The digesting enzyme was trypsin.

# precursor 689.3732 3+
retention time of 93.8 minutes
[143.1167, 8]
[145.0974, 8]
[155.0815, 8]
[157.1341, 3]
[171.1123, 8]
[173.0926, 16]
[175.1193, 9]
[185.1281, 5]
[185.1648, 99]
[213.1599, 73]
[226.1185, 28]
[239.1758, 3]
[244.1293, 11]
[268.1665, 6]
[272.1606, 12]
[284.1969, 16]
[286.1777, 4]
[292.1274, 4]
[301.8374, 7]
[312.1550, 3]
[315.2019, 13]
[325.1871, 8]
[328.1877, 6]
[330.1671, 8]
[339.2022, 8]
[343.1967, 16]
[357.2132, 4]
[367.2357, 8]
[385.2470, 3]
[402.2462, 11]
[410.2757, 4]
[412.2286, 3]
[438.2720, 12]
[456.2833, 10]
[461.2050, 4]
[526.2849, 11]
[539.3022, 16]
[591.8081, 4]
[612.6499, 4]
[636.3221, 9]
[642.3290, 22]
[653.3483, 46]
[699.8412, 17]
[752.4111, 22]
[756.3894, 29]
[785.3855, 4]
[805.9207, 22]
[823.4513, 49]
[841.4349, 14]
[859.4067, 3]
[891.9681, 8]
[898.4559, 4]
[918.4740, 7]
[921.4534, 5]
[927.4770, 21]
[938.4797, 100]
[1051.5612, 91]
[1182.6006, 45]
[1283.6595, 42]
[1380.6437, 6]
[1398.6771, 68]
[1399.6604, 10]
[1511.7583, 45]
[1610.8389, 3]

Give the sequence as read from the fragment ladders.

The precursor's neutral mass is 2065.098 Da, given m/z 689.3732 and charge 3+.

y-ion series, C-terminus onward, starting at 19.018 (water plus a proton):
y1 175.1193: +156.1015 = R
y3 402.2462: +227.1269 = a gap that fits A + R, or L/I + N, or Q + V (order open)
y4 539.3022: +137.0560 = H
y5 653.3483: +114.0461 = N
y6 752.4111: +99.0628 = V
y7 823.4513: +71.0402 = A
y8 938.4797: +115.0284 = D
y9 1051.5612: +113.0815 = L/I
y10 1182.6006: +131.0394 = M
y11 1283.6595: +101.0589 = T
y12 1398.6771: +115.0176 = D
y13 1511.7583: +113.0812 = L/I
y14 1610.8389: +99.0806 = V
Subtracting the last y ion from MH+: 455.27 = unidentified residues

With a proton (1.007) as the starting point, the b ladder from the N-terminus reads:
b2 213.1599: +212.1526 = a gap that fits L/I + V (order open)
b3 284.1969: +71.0370 = A
b4 385.2470: +101.0501 = T
b5 456.2833: +71.0363 = A

Combined: <gap 212.1526>ATAVLDTMLDAVNH<gap 227.1269>R. These steps give only the mass of each gap. I and L are not distinguished.

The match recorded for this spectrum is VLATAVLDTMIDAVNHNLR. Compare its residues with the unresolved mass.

VL weighs 212.152, for the gap of 212.1526.
NL weighs 227.127, for the gap of 227.1269.
Whole peptide: calculated 2065.099 Da, measured 2065.098.

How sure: secure, 99%
Ion assignments: int(AV-CO) at 143.1167; int(AT-CO) at 145.0974; int(AT-H2O) at 155.0815; int(LA-CO) at 157.1341; int(AV) at 171.1123; int(AT) at 173.0926; y1 at 175.1193; int(LA) at 185.1281; a2 at 185.1648; b2 at 213.1599; int(ATA-H2O) at 226.1185; int(ATA) at 244.1293; int(LAT-H2O) at 268.1665; int(TAV) at 272.1606; b3 at 284.1969; int(LAT) at 286.1777; int(LDT-H2O) at 312.1550; int(VLD) at 328.1877; int(LDT) at 330.1671; int(ATAV) at 343.1967; int(LATA) at 357.2132; b4-H2O at 367.2357; b4 at 385.2470; y3 at 402.2462; y7^2 at 412.2286; b5-H2O at 438.2720; b5 at 456.2833; int(LDTM) at 461.2050; y9^2 at 526.2849; y4 at 539.3022; y10^2 at 591.8081; y5-NH3 at 636.3221; y11^2 at 642.3290; y5 at 653.3483; y12^2 at 699.8412; y6 at 752.4111; y13^2 at 756.3894; y14^2 at 805.9207; y7 at 823.4513; y15^2 at 841.4349; y16^2 at 891.9681; y17-H2O^2 at 918.4740; y8-NH3 at 921.4534; y17^2 at 927.4770; y8 at 938.4797; y9 at 1051.5612; y10 at 1182.6006; y11 at 1283.6595; y12-H2O at 1380.6437; y12 at 1398.6771; y13 at 1511.7583; y14 at 1610.8389